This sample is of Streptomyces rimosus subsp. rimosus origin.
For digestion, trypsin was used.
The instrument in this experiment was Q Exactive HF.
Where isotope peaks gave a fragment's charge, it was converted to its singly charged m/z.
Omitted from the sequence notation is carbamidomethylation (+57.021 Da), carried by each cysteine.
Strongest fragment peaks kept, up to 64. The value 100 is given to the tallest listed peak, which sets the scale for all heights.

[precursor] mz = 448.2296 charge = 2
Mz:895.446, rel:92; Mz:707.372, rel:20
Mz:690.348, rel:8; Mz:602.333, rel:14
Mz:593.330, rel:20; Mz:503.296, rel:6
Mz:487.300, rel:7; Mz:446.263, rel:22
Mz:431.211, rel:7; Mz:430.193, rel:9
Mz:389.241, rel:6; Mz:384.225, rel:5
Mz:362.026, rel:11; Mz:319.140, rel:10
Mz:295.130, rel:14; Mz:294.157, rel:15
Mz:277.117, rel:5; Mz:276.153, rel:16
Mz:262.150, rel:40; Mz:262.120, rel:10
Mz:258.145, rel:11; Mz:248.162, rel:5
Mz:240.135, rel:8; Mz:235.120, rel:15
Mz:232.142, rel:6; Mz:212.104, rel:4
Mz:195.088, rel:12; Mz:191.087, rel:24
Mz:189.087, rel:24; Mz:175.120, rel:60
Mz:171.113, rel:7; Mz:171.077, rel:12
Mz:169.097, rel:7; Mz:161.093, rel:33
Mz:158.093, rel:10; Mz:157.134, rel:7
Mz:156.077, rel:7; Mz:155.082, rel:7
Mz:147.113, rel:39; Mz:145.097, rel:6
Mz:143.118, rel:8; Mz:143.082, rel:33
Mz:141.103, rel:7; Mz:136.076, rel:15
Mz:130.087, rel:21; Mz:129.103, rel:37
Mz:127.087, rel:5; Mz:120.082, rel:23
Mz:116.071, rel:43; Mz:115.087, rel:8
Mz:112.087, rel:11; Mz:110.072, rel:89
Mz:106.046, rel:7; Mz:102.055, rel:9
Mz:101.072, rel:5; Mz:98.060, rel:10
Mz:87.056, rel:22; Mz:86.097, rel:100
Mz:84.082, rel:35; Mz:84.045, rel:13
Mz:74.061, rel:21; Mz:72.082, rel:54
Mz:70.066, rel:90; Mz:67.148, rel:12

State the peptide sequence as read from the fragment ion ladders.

Since the precursor at m/z 448.2296 has charge 2+, its neutral mass is 894.445 Da.

y ions: C-terminus first, starting mass water plus a proton (19.018):
y1 147.113: +128.095 = K
y2 276.153: +129.040 = E
y3 389.241: +113.088 = L/I
y4 446.263: +57.022 = G
y5 593.330: +147.067 = F
y6 707.372: +114.042 = N
The gap from the last y ion to the whole peptide (MH+) is 188.08, which corresponds to tentatively G + M, or S + T, order unknown

Putting the steps together: (188.08 Da)NFGLEK. This is not a full sequence. Each L may be isoleucine.

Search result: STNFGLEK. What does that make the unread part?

The gap of 188.08 is ST, calculated 188.080.
The whole peptide comes to 894.445 Da, against 894.445 measured.

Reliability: firm, 99%
Matched peaks:
- 147.113: y1
- 276.153: y2
- 389.241: y3
- 446.263: y4
- 593.330: y5
- 707.372: y6
- 189.087: b2
- 129.103: y1-H2O
- 130.087: y1-NH3
- 258.145: y2-H2O
- 690.348: y6-NH3
- 171.077: b2-H2O
- 161.093: a2
- 319.140: int. NFG
- 74.061: immonium T
- 84.045: immonium E-H2O
- 84.082: immonium K-NH3
- 86.097: immonium L/I
- 87.056: immonium N
- 102.055: immonium E
- 120.082: immonium F